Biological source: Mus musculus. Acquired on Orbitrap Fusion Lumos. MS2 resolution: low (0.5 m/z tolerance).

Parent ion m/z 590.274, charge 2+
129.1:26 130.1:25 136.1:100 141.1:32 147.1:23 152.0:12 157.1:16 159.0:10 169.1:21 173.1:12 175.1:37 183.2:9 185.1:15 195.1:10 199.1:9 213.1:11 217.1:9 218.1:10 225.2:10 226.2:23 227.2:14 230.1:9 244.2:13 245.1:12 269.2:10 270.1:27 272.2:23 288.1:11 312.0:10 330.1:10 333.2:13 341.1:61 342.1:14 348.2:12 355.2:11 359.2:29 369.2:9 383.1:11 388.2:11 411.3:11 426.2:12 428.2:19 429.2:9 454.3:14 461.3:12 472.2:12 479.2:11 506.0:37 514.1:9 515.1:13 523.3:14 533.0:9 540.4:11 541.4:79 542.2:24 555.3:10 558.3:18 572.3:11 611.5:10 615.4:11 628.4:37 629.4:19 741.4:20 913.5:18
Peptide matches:
- (+42.01)-INLKDDS(+79.97)PR (65%)
- DENIPGT(+79.97)VVR (20%)
Peak assignments, taking the likeliest candidate:
129.1 26 unknown
130.1 25 unknown
136.1 100 unknown
141.1 32 unknown
147.1 23 unknown
152.0 12 unknown
157.1 16 y1-H2O
159.0 10 unknown
169.1 21 unknown
173.1 12 unknown
175.1 37 y1
183.2 9 unknown
185.1 15 unknown
195.1 10 unknown
199.1 9 unknown
213.1 11 unknown
217.1 9 unknown
218.1 10 unknown
225.2 10 unknown
226.2 23 unknown
227.2 14 unknown
230.1 9 unknown
244.2 13 unknown
245.1 12 unknown
269.2 10 unknown
270.1 27 b2
272.2 23 y2
288.1 11 unknown
312.0 10 unknown
330.1 10 unknown
333.2 13 unknown
341.1 61 y3-H3PO4
342.1 14 unknown
348.2 12 unknown
355.2 11 a3
359.2 29 unknown
369.2 9 unknown
383.1 11 b3
388.2 11 unknown
411.3 11 unknown
426.2 12 unknown
428.2 19 unknown
429.2 9 unknown
454.3 14 unknown
461.3 12 unknown
472.2 12 unknown
479.2 11 unknown
506.0 37 unknown
514.1 9 unknown
515.1 13 unknown
523.3 14 unknown
533.0 9 unknown
540.4 11 unknown
541.4 79 precursor-H3PO4++
542.2 24 unknown
555.3 10 unknown
558.3 18 unknown
572.3 11 unknown
611.5 10 unknown
615.4 11 unknown
628.4 37 unknown
629.4 19 unknown
741.4 20 b6
913.5 18 unknown